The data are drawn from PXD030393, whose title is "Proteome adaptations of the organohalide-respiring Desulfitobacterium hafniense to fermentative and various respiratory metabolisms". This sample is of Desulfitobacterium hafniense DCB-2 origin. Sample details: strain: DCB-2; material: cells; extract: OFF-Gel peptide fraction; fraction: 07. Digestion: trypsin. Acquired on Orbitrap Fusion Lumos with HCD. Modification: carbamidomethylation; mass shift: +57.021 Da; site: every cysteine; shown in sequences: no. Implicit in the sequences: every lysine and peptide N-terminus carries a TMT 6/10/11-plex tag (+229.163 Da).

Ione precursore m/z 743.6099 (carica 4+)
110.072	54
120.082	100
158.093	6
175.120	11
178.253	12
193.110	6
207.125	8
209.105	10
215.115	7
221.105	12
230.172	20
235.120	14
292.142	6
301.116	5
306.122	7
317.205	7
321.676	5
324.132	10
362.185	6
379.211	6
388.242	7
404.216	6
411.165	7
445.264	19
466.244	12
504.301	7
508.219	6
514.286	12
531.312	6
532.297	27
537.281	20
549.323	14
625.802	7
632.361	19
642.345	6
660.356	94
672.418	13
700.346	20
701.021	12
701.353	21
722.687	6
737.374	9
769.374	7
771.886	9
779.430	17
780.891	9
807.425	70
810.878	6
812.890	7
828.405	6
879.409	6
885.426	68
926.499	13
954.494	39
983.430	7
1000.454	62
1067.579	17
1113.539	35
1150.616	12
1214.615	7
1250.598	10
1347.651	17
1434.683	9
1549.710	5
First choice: SAGSQFFLM(ox)HADSPHLDGQYASFGR (high)
Monoisotopic mass: 2970.3922 Da
Mass error: +6.2 ppm
Explained intensity: 86%
Backbone bonds with an ion: 23 of 24
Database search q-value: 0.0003
Source protein: Peptidyl-prolyl cis-trans isomerase (Dhaf_2997, B8FYU7)
Species: Desulfitobacterium hafniense
Specificity: one end was not made by the enzyme
Residues the ladder does not order: F23-G24
Assigned peaks:
110.072	54 [H immonium]
120.082	100 [F immonium]
158.093	6 [y1-NH3]
175.120	11 [y1]
178.253	12 [?]
193.110	6 [?]
207.125	8 [internal PH-CO]
209.105	10 [internal HA]
215.115	7 [y2-NH3]
221.105	12 [?]
230.172	20 [whole tag]
235.120	14 [internal PH]
292.142	6 [?]
301.116	5 [internal DGQ]
306.122	7 [?]
317.205	7 [b1]
321.676	5 [?]
324.132	10 [internal HAD]
362.185	6 [y3-NH3]
379.211	6 [y3]
388.242	7 [b2]
404.216	6 [?]
411.165	7 [internal HADS]
445.264	19 [b3]
466.244	12 [y4]
504.301	7 [a4]
508.219	6 [?]
514.286	12 [b4-H2O]
531.312	6 [?]
532.297	27 [b4]
537.281	20 [y5]
549.323	14 [?]
625.802	7 [y11^2]
632.361	19 [a5]
642.345	6 [b5-H2O]
660.356	94 [b5]
672.418	13 [?]
700.346	20 [y6]
701.021	12 [?]
701.353	21 [?]
722.687	6 [?]
737.374	9 [?]
769.374	7 [b12^2]
771.886	9 [?]
779.430	17 [a6]
780.891	9 [?]
807.425	70 [b6]
810.878	6 [y15^2]
812.890	7 [b13^2]
828.405	6 [y7]
879.409	6 [y16^2]
885.426	68 [y8]
926.499	13 [a7]
954.494	39 [b7]
983.430	7 [y9-NH3]
1000.454	62 [y9]
1067.579	17 [b8]
1113.539	35 [y10]
1150.616	12 [b9-CH4SO]
1214.615	7 [b9]
1250.598	10 [y11]
1347.651	17 [y12]
1434.683	9 [y13]
1549.710	5 [y14]